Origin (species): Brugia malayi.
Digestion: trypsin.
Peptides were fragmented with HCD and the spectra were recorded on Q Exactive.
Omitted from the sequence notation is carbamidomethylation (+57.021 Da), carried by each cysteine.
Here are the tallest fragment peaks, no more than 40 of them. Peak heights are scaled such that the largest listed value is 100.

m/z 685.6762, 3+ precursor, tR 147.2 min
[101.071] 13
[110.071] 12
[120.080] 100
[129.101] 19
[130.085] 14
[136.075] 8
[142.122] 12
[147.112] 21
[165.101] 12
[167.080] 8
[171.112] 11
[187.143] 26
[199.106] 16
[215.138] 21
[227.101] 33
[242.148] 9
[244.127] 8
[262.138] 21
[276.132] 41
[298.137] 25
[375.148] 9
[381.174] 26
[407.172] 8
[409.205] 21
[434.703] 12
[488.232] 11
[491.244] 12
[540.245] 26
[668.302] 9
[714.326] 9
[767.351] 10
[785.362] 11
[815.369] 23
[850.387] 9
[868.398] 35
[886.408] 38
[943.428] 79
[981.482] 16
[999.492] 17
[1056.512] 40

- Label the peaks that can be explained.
  147.112: y1 +K; 262.138: y2 +D; 409.205: y3 +F; 540.245: y4 +M; 668.302: y5 +Q; 815.369: y6 +F; 943.428: y8 +GA; 1056.512: y9 +I; 215.138: b2 +LT; 488.232: b5 +GTD; 714.326: b7 +PE; 785.362: b8 +A; 886.408: b9 +T; 999.492: b10 +I; 129.101: y1-18; 130.085: y1-17; 244.127: y2-18; 434.703: y7-18^2; 767.351: b8-18; 868.398: b9-18; 981.482: b10-18; 187.143: a2; 171.112: internal IG; 199.106: internal PE-28; 227.101: internal PE; 242.148: internal IGA; 276.132: internal FQ; 298.137: internal PEA; 375.148: internal TGTD; 407.172: internal FQM; 101.071: Imm-Q; 120.080: Imm-F

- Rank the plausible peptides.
  LTGTDPEATIIGAFQMFDK
Est. probability: 99%

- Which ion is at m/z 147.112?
  Identity of m/z 147.112: y1 - the last residue (K), charge 1+.

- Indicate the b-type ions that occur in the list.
  b2, b5, b7, b8, b9 and b10.